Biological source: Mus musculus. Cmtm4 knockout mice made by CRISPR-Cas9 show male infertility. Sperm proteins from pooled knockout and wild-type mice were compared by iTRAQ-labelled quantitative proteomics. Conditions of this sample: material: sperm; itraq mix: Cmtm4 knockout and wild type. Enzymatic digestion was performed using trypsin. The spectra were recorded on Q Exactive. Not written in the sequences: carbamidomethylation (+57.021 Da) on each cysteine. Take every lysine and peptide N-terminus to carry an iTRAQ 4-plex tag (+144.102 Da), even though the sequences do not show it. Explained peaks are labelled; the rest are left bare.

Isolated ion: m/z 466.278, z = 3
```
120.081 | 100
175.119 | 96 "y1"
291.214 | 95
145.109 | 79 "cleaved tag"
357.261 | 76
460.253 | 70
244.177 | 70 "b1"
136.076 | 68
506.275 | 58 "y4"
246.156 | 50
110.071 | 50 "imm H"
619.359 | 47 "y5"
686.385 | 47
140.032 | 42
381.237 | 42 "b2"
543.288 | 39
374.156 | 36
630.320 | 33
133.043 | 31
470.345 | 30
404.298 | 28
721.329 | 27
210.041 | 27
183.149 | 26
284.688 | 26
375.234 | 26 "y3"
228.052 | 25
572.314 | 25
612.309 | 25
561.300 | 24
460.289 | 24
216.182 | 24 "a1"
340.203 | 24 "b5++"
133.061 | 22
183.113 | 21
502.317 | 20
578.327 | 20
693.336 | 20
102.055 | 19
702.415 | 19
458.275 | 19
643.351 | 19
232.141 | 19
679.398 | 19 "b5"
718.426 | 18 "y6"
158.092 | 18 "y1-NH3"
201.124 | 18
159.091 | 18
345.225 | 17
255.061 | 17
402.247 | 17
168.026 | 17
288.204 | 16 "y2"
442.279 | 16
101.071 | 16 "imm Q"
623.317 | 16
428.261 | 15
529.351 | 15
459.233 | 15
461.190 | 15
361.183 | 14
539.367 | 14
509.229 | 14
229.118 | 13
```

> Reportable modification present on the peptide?
Nope.

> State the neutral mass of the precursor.
Multiplying (m/z − 1.00728) by 3 gives a neutral mass of 1395.812 Da.

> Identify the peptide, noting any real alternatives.
VHIGQVIMSIR (99%)

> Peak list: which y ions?
y1, y2, y3, y4, y5 and y6.

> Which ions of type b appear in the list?
b1, b2 and b5.

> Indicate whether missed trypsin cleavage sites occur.
Count: 0.

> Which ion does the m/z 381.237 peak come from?
That's b2 at m/z 381.237, in other words the first 2 residues (VH), charge 1+.